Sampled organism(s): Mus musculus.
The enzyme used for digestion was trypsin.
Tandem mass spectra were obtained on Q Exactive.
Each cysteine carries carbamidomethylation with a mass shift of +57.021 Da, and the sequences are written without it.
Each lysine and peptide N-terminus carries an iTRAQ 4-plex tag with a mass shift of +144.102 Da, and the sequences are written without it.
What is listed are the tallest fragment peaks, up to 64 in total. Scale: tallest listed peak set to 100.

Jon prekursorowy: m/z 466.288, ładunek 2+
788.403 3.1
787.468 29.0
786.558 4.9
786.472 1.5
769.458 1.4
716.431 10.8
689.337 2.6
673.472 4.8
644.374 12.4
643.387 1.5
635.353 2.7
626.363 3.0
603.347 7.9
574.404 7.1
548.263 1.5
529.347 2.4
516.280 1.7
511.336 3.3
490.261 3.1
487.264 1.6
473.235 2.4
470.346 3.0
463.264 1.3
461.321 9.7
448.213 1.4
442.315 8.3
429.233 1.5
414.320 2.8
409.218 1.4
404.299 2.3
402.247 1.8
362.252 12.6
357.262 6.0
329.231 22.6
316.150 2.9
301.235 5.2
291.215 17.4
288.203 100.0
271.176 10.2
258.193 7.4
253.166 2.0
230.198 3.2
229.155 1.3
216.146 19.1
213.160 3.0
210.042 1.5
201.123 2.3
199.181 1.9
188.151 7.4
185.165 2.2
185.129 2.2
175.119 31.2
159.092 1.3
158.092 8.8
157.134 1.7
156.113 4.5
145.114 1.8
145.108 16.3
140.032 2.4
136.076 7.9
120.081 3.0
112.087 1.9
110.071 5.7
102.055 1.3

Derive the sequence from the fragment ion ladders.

A precursor at m/z 466.288 with charge 2+ means a neutral mass of 930.561 Da.

y series from the C-terminal end, starting value H2O + H+ (19.018):
y1 175.119: +156.101 = R
y2 288.203: +113.084 = L/I
y4 490.261: +202.058 = possibly A + M, or D + S
y5 603.347: +113.086 = L/I
From the end of the y ladder to the whole peptide (MH+): 328.22 = possibly A + L/I, after taking off the terminal +144.10

Beginning at a proton (1.007), read the b ions from the N-terminus:
b1 258.193: +257.186 = L/I with the terminal +144.10
b2 329.231: +71.038 = A
b3 442.315: +113.084 = L/I
b4 529.347: +87.032 = S
b5 644.374: +115.027 = D
What is left from the last b ion to MH+ less water: 269.18 = possibly L/I + R

Matched to IALSDIR, 930.562 Da calc. Caveat: nothing in these steps tells L from I.

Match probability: 0.99
Assigned peaks:
- y1 +R, 175.119
- y2 +I, 288.203
- y4 +SD, 490.261
- y5 +L, 603.347
- b1 +I, 258.193
- b2 +A, 329.231
- b3 +L, 442.315
- b4 +S, 529.347
- b5 +D, 644.374
- y1-NH3, 158.092
- y2-NH3, 271.176
- y4-NH3, 473.235
- b4-H2O, 511.336
- b5-H2O, 626.363
- a1, 230.198
- a2, 301.235
- a3, 414.320
- int AL-CO, 157.134
- int AL, 185.129
- int LS, 201.123
- int LSD, 316.150
- int LSDI, 429.233
- immonium R-NH3, 112.087
- tag ion, 145.108